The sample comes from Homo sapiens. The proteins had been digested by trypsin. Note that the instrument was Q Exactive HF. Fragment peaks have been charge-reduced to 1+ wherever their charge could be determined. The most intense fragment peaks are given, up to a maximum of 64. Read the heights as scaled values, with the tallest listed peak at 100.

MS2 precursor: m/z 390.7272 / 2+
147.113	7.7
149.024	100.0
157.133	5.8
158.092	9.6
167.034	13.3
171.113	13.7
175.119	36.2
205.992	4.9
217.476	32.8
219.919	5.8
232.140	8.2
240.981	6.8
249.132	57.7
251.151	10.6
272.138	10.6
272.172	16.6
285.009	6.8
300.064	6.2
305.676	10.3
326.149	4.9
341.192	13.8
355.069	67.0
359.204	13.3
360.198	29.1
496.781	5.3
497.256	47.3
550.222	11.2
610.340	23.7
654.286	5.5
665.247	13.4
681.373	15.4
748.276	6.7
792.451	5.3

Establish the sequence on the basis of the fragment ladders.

In neutral form, the 2+ precursor at m/z 390.7272 has a mass of 779.440 Da.

Stepping through the y ions from the C-terminus, beginning from water plus a proton (19.018):
y1 175.119: +156.101 = R
y2 232.140: +57.021 = G
y3 360.198: +128.058 = Q
y4 497.256: +137.058 = H
y5 610.340: +113.084 = L/I
y6 681.373: +71.033 = A
From: last y ion; to: whole peptide (MH+); difference: 99.07 = V

The sequence assigned to this spectrum is VALHQGR, and its computed mass is 779.440 Da. The masses do not tell L from I, so that choice is not read from the ladders.

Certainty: 0.99
Peak labels: y1-NH3 (158.092), b2 (171.113), y1 (175.119), y2 (232.140), y4^2 (249.132), internal-LH (251.151), y5^2 (305.676), y6^2 (341.192), y3 (360.198), y4 (497.256), y5 (610.340), y6 (681.373)